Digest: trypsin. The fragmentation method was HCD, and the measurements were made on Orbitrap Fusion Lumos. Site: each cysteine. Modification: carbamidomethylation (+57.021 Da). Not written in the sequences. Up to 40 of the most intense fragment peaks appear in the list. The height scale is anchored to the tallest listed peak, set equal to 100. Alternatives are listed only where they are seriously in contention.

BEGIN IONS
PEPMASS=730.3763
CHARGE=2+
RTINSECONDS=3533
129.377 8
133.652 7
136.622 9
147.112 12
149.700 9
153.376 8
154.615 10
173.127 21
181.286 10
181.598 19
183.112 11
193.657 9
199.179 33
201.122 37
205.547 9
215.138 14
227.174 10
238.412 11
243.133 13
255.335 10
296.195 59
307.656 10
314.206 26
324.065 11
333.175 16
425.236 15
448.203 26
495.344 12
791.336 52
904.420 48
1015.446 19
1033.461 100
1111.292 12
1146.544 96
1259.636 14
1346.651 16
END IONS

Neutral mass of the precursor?
By the relation M = (m/z − 1.00728) × 2, M is 1458.738 Da.

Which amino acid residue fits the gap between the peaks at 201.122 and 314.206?
The observed gap, 113.084, agrees with the residue mass of leucine or isoleucine (L/I), 113.084.

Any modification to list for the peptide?
None to report.

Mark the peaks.
147.112 -> y1; 173.127 -> a2; 183.112 -> b2-H2O; 199.179 -> internal II-CO; 201.122 -> b2; 215.138 -> internal IE-CO; 227.174 -> internal II; 243.133 -> internal IE; 296.195 -> b3-H2O; 314.206 -> b3; 333.175 -> y3; 448.203 -> y4; 791.336 -> y7; 904.420 -> y8; 1015.446 -> y9-H2O; 1033.461 -> y9; 1146.544 -> y10; 1259.636 -> y11; 1346.651 -> y12

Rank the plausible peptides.
1. ISIIEIDEVDGEK, 0.99

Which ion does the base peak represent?
m/z 1033.461, ion y9, the last 9 residues (EIDEVDGEK), charge 1+.

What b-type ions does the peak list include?
b2 and b3.

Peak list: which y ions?
y1, y3, y4, y7, y8, y9, y10, y11 and y12.